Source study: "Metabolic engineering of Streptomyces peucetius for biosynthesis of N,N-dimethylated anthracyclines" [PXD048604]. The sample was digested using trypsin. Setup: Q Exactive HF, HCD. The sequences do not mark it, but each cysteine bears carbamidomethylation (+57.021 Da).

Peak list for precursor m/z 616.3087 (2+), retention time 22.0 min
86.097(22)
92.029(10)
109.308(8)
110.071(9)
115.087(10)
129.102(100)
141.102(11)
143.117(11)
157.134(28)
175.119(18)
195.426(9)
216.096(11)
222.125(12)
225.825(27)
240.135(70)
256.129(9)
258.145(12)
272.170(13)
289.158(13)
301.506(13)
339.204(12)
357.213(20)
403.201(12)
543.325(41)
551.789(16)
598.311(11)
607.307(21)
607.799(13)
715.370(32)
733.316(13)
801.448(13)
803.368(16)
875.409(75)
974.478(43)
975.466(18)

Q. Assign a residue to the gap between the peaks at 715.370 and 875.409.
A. With a residue mass of 160.031, cysteine (C) with carbamidomethylation matches the gap of 160.039.

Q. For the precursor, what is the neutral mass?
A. Neutral mass: 1230.603 Da; formula: (m/z − 1.00728) × 2.

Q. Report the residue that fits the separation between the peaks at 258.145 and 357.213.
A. Subtraction gives 99.068, which matches the residue mass of valine (V) (99.068).

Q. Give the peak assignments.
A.
m/z 175.119: y1 +R
m/z 272.170: y2 +P
m/z 543.325: y5 +GLT
m/z 715.370: y7 +GD
m/z 875.409: y8 +C
m/z 974.478: y9 +V
m/z 551.789: y10++ +K
m/z 258.145: b2 +EK
m/z 357.213: b3 +V
m/z 240.135: b2-H2O
m/z 339.204: b3-H2O
m/z 607.307: prec-H2O++
m/z 607.799: prec-NH3++
m/z 86.097: imm. L/I

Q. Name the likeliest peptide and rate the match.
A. EKVCGDGLTPR
Probability correct: 99%